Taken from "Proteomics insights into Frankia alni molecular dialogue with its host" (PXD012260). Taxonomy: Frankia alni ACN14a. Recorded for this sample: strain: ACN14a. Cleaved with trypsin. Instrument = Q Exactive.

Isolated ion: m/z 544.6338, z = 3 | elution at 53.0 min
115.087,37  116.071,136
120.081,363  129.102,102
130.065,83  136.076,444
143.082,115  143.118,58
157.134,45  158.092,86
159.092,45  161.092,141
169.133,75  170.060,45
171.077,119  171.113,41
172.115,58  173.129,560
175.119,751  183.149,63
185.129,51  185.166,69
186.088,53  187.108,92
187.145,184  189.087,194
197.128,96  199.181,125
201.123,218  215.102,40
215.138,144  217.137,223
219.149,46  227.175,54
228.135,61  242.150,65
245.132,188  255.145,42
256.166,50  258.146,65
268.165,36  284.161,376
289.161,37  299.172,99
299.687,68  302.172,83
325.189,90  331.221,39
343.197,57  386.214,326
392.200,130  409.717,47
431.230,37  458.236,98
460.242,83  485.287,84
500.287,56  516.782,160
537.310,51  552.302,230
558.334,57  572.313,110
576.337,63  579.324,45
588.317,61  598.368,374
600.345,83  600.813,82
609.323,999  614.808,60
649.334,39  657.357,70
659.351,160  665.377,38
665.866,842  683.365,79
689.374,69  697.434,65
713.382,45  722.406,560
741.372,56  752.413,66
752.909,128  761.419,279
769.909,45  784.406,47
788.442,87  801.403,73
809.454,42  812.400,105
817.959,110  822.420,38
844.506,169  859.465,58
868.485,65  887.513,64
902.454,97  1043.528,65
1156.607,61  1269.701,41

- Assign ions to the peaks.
  y1 +R at 175.119, y4 +PAD at 458.236, y7²⁺ +GFR at 409.717, y8²⁺ +T at 460.242, y9²⁺ +L at 516.782, y10²⁺ +A at 552.302, y11²⁺ +N at 609.323, y12²⁺ +L at 665.866, y13²⁺ +L at 722.406, b2 +ST at 189.087, b3 +L at 302.172, y1-NH3 at 158.092, y7-NH3 at 801.403, y8-NH3 at 902.454, y11-NH3²⁺ at 600.813, y12-NH3²⁺ at 657.357, b2-H2O at 171.077, b3-H2O at 284.161, b11-NH3²⁺ at 579.324, a2 at 161.092, int AL-CO at 157.134, int AL at 185.129, int NA at 186.088, int TL-CO at 187.145, int TL-H2O at 197.128, int LL-CO at 199.181, int TL at 215.138, int LL at 227.175, int LN at 228.135, int LNA at 299.172, int ALTG at 343.197, imm. F at 120.081

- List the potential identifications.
  STLLNALTGFRPADR
Conf.: firm, 99%

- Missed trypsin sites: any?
  None were missed.

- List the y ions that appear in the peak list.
  y1, y4, y7, y8, y9, y10, y11, y12 and y13.